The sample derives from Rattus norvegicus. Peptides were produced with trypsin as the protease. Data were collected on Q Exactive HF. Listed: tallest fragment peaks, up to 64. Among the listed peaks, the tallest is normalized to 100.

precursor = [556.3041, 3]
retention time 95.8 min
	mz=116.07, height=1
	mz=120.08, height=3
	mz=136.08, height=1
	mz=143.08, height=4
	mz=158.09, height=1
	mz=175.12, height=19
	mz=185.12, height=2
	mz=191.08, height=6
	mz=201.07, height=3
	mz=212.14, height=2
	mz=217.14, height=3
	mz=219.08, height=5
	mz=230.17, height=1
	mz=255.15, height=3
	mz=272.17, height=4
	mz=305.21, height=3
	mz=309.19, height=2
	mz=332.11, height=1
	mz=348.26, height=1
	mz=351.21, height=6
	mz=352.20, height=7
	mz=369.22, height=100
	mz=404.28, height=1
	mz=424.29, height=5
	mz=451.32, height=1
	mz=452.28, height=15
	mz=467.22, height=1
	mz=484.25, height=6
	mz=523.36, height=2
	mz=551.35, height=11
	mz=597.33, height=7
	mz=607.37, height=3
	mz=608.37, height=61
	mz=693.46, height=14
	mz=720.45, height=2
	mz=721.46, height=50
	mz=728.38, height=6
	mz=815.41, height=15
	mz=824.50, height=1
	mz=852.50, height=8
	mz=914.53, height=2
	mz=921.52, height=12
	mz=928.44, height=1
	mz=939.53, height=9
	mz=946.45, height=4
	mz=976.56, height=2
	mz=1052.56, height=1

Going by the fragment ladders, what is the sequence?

From precursor m/z 556.3041 and charge 3+, the neutral mass comes to 1665.890 Da.

Stepping through the y ions from the C-terminus, beginning from water plus a proton (19.018):
y1 175.12: +156.10 = R
y2 272.17: +97.05 = P
y3 369.22: +97.05 = P
y4 484.25: +115.03 = D
y5 597.33: +113.08 = L/I
y6 728.38: +131.05 = M
y7 815.41: +87.03 = S
y8 946.45: +131.04 = M
Delta mass, final y ion to intact peptide (MH+): 720.45 = a stretch that the mass alone does not identify

In the b series, reading runs from the N-terminus and begins at a proton (1.007):
b1 452.28: +451.27 = F with the terminal +304.21
b2 551.35: +99.07 = V
b3 608.37: +57.02 = G
b4 721.46: +113.09 = L/I
b5 852.50: +131.04 = M
b6 939.53: +87.03 = S

The matching sequence is (tmtpro)-FVGLMSMIDPPR, which has a calculated mass of 1665.891 Da. These steps cannot tell L from I.

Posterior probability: 0.99
Explained peaks: 175.12 = y1 | 272.17 = y2 | 369.22 = y3 | 185.12 = y3(2+) | 484.25 = y4 | 597.33 = y5 | 728.38 = y6 | 815.41 = y7 | 946.45 = y8 | 452.28 = b1 | 551.35 = b2 | 608.37 = b3 | 721.46 = b4 | 852.50 = b5 | 939.53 = b6 | 158.09 = y1-NH3 | 255.15 = y2-NH3 | 351.21 = y3-H2O | 352.20 = y3-NH3 | 467.22 = y4-NH3 | 928.44 = y8-H2O | 921.52 = b6-H2O | 1052.56 = b7-H2O | 424.29 = a1 | 523.36 = a2 | 693.46 = a4 | 824.50 = a5 | 191.08 = int. MS-CO | 201.07 = int. MS-H2O | 219.08 = int. MS | 120.08 = immonium F | 305.21 = cleaved tag